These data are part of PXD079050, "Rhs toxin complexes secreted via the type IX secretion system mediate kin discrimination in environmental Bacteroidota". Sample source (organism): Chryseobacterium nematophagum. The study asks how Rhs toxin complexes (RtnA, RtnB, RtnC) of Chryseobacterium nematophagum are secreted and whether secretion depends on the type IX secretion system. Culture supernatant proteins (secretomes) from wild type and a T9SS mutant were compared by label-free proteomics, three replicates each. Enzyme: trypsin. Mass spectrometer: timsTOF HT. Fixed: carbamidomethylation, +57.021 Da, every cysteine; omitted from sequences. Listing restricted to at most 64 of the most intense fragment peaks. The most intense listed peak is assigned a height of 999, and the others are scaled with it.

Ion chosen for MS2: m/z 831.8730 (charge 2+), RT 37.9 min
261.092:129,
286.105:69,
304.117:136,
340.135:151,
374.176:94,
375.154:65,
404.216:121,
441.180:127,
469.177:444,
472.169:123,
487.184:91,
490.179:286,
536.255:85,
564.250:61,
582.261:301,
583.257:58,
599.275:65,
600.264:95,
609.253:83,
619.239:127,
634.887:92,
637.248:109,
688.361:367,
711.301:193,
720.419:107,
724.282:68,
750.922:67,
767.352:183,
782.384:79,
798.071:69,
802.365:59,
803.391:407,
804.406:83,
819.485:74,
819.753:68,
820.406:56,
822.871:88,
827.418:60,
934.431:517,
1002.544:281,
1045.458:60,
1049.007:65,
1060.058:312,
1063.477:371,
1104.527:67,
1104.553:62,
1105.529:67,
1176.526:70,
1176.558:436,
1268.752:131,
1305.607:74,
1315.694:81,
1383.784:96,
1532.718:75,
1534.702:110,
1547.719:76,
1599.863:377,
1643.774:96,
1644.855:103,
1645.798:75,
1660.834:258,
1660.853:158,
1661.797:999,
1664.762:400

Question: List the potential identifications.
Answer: EPMELEMDGNIEGAK
Confidence in the match: 99%
Could also be: none close

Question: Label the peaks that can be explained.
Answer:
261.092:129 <n/a>,
286.105:69 <n/a>,
304.117:136 <n/a>,
340.135:151 <b3-H2O>,
374.176:94 <int MEL>,
375.154:65 <n/a>,
404.216:121 <y4>,
441.180:127 <n/a>,
469.177:444 <b4-H2O>,
472.169:123 <n/a>,
487.184:91 <b4>,
490.179:286 <n/a>,
536.255:85 <n/a>,
564.250:61 <n/a>,
582.261:301 <b5-H2O>,
583.257:58 <n/a>,
599.275:65 <n/a>,
600.264:95 <b5>,
609.253:83 <n/a>,
619.239:127 <n/a>,
634.887:92 <n/a>,
637.248:109 <n/a>,
688.361:367 <y7>,
711.301:193 <b6-H2O>,
720.419:107 <n/a>,
724.282:68 <n/a>,
750.922:67 <n/a>,
767.352:183 <y14²⁺>,
782.384:79 <n/a>,
798.071:69 <n/a>,
802.365:59 <n/a>,
803.391:407 <y8>,
804.406:83 <n/a>,
819.485:74 <n/a>,
819.753:68 <n/a>,
820.406:56 <n/a>,
822.871:88 <prec-H2O²⁺>,
827.418:60 <n/a>,
934.431:517 <y9>,
1002.544:281 <n/a>,
1045.458:60 <y10-H2O>,
1049.007:65 <n/a>,
1060.058:312 <n/a>,
1063.477:371 <y10>,
1104.527:67 <n/a>,
1104.553:62 <n/a>,
1105.529:67 <n/a>,
1176.526:70 <n/a>,
1176.558:436 <y11>,
1268.752:131 <n/a>,
1305.607:74 <y12>,
1315.694:81 <n/a>,
1383.784:96 <n/a>,
1532.718:75 <n/a>,
1534.702:110 <n/a>,
1547.719:76 <n/a>,
1599.863:377 <n/a>,
1643.774:96 <n/a>,
1644.855:103 <n/a>,
1645.798:75 <n/a>,
1660.834:258 <n/a>,
1660.853:158 <n/a>,
1661.797:999 <n/a>,
1664.762:400 <n/a>

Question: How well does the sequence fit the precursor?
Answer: Taking 831.8711 as the calculated m/z, the error equals +2.3 ppm.

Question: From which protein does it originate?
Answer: Rhodanese-like domain-containing protein (D1632_14205, A0A3M7L805), residues 19 to 33; number of other genes with the same peptide: 1.

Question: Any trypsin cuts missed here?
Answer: None were missed.

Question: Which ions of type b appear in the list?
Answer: b4 and b5.